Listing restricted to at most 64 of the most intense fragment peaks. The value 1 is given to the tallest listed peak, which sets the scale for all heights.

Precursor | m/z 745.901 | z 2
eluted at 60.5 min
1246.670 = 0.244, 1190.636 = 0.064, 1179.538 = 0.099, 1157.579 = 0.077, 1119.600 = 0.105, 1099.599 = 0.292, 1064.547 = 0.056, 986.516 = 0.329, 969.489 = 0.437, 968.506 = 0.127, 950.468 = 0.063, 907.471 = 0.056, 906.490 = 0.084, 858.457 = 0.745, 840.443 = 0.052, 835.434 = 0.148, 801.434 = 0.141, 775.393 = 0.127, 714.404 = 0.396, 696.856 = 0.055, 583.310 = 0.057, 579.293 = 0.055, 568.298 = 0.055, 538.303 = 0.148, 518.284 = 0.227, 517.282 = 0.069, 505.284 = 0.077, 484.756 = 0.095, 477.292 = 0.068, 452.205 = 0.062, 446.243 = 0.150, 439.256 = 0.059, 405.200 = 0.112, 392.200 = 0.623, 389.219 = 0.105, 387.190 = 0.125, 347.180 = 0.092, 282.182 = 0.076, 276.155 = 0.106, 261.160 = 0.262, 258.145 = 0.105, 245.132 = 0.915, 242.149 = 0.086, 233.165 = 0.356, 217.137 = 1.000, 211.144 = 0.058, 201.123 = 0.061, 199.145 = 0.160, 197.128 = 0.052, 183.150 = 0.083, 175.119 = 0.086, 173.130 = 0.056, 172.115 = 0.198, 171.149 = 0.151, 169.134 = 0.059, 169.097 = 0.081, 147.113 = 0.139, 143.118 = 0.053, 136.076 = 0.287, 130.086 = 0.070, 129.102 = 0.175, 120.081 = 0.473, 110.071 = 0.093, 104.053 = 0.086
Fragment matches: 217.137 (a2) | 245.132 (b2) | 858.457 (y8) | 392.200 (b3) | 120.081 (imm. F) | 969.489 (y9-NH3) | 714.404 (y6) | 233.165 (IF-CO internal) | 986.516 (y9) | 1099.599 (y10) | 261.160 (IF internal) | 1246.670 (y11) | 518.284 (y4) | 129.102 (y1-H2O) | 446.243 (FLQG internal) | 801.434 (y7) | 147.113 (y1) | 968.506 (y9-H2O) | 387.190 (y3-H2O) | 405.200 (y3) | 276.155 (y2) | 389.219 (FLQ internal) | 258.145 (y2-H2O) | 484.756 (y9-H2O 2+) | 104.053 (imm. M) | 242.149 (LQ internal) | 505.284 (b4) | 130.086 (y1-NH3) | 477.292 (a4) | 169.134 (PV-CO internal) | 439.256 (PVLE internal) | 568.298 (PVLEE internal) | 840.443 (y8-H2O) | 197.128 (PV internal)
Assignment: MIFLQGSPVLEEK
Reliability: confident
Other possibilities: none
PTMs: none; Formula: C68H111N15O20S; Intensity explained: 74%; Backbone bonds with an ion: 10 of 12; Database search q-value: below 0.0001; Neutral mass: 1489.787 Da; Residues whose order the peaks leave open: M1-I2, P8-V9

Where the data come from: Sample source (organism): Maribacter sp. MAR_2009_72. Sample conditions: strain: MAR_2009_72 (DSM 29384); material: cells; medium: HaHa_100V with 0.3 g/L casamino acids; treatment: galactose; dose: 2 g/L; time: harvest at OD600 0.25. Protease for the digest: trypsin. Setup: Q Exactive HF, HCD.